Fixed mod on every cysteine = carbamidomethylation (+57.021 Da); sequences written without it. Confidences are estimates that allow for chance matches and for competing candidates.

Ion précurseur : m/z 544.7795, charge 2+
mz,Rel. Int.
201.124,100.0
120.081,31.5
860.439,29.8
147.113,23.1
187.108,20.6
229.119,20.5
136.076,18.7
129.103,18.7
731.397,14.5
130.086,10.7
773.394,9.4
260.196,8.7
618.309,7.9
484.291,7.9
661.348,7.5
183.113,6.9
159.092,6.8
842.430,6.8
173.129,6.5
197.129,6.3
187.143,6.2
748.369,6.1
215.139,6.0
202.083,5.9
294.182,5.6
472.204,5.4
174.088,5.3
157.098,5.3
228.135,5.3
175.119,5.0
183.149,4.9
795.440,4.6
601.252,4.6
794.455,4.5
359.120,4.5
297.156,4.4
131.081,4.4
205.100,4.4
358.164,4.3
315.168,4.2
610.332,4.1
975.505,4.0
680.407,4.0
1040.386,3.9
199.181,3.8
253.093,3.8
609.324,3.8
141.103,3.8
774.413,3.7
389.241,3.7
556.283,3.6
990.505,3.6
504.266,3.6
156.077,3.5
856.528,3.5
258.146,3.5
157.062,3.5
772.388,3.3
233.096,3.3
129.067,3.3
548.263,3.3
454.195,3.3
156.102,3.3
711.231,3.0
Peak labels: y1-H2O = 129.103 | y1-NH3 = 130.086 | y1 = 147.113 | a2 = 201.124 | internal-LN = 228.135 | b2 = 229.119 | y2 = 260.196 | b3 = 358.164 | internal-NDE = 359.120 | y3 = 389.241 | internal-ELND = 472.204 | y4 = 504.266 | y5 = 618.309 | y6 = 731.397 | y7-H2O = 842.430 | y7 = 860.439
Suggested sequence: DIELNDEIK (confident, 99%)
Formula: C46H77N11O19
Cleavages seen: 7 of 8
Observed mass: 1087.544 Da
Order taken from the database: D1-I2

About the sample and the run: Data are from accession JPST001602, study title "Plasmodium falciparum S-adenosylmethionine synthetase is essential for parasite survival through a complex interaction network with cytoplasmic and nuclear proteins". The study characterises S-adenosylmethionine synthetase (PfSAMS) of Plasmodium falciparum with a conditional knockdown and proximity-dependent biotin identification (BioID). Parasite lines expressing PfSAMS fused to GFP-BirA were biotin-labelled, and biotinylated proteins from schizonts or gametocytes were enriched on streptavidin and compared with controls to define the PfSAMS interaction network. Conditions of this sample: organism: Plasmodium falciparum; strain: NF54; extract: streptavidin pull-down of biotinylated proteins; method: nanoLC-MS/MS Orbitrap Exploris 480 DDA positive mode. The peptides result from digestion with trypsin. Fragmentation: HCD.